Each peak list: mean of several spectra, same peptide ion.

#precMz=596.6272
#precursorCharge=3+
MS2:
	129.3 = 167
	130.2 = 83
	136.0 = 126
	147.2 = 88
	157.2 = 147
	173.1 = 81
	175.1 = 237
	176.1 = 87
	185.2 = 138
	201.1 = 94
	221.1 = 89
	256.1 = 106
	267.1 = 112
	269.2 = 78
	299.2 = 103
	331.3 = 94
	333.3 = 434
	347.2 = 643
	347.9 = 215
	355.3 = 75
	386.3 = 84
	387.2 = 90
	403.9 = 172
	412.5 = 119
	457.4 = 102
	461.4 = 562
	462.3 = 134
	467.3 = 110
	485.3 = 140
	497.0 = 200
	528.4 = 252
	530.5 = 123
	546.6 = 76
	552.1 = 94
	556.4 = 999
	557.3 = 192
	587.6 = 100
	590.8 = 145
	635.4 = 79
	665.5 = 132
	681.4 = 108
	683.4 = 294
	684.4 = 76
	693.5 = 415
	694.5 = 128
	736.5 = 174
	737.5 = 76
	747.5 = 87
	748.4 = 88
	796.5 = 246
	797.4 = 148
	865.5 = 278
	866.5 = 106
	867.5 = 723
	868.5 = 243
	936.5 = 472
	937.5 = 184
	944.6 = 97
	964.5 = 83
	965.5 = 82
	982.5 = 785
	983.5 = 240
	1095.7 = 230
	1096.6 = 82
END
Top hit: REQAAHLN[Deamidated]AISEYER
Match confidence: 99%
PTMs: deamidation on N8
Formula: C75H118N24O27
Matched intensity: 63%
Bond coverage: 9 of 14
Fragment ions: 175.1 -> y1, 467.3 -> y3, 683.4 -> y5, 796.5 -> y6, 867.5 -> y7, 982.5 -> y8, 1095.7 -> y9, 485.3 -> b4, 556.4 -> b5, 693.5 -> b6, 347.2 -> b6(2+), 403.9 -> b7(2+), 461.4 -> b8(2+), 497.0 -> b9(2+), 157.2 -> y1-18, 269.2 -> b2-17, 386.3 -> a3, 457.4 -> a4, 528.4 -> a5, 665.5 -> a6 or y5-18, 590.8 -> precursor-18(3+), 136.0 -> Y immonium, 557.3 -> b5 13C, 684.4 -> y5 13C, 694.5 -> b6 13C, 797.4 -> y6 13C, 868.5 -> y7 13C, 983.5 -> y8 13C, 1096.6 -> y9 13C

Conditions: The sample analysed here came from Zea mays. The method of fragmentation was HCD. MS2 resolution: low (0.5 m/z tolerance).